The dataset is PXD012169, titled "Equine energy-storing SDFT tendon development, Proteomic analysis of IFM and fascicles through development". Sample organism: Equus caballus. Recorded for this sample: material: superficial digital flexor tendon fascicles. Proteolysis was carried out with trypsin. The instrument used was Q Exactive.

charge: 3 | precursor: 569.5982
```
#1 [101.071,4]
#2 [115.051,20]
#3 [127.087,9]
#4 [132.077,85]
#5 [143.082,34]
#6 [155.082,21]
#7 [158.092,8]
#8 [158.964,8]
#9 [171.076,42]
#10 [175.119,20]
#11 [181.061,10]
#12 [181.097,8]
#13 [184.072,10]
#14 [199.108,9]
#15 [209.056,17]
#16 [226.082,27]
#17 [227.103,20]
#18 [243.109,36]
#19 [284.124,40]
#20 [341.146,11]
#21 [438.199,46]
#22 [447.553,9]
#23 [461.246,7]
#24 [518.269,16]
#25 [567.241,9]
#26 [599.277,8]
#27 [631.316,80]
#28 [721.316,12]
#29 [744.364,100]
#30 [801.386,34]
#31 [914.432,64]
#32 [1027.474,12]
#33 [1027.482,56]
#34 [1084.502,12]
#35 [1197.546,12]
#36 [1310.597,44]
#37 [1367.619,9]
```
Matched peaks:
ion	m/z
y1 +R	175.119
y5	461.246
y6 +G	518.269
y7 +P[+15.9949]	631.316
y8 +P[+15.9949]	744.364
y9 +G	801.386
y10 +P[+15.9949]	914.432
y11 +P[+15.9949]	1027.482
y12 +G	1084.502
y13 +P[+15.9949]	1197.546
y13²⁺	599.277
b2 +NQ	243.109
y1-NH3	158.092
b2-NH3	226.082
int(GP-CO)	127.087
int(P[+15.9949]G-CO)	143.082
int(GP)	155.082
int(P[+15.9949]G)	171.076
int(P[+15.9949]P[+15.9949]-CO)	199.108
int(P[+15.9949]P[+15.9949])	227.103
int(P[+15.9949]GP[+15.9949])	284.124
int(GP[+15.9949]P[+15.9949]G)	341.146
int(P[+15.9949]GPP[+15.9949]G)	438.199
int(P[+15.9949]GP[+15.9949]P[+15.9949]GP[+15.9949])	567.241
Imm-Q	101.071
Best match: NQP[+15.9949]GPP[+15.9949]GP[+15.9949]P[+15.9949]GP[+15.9949]P[+15.9949]GSAGAR
Confidence in the match: 0.80
Could also be: NQPGP[+15.9949]P[+15.9949]GP[+15.9949]P[+15.9949]GP[+15.9949]P[+15.9949]GSAGAR (0.05)
Source protein: Collagen alpha-1(XII) chain (COL12A1, A0A3Q2HPX3) | Location: 2941-2958 | Measured neutral mass: 1705.773 Da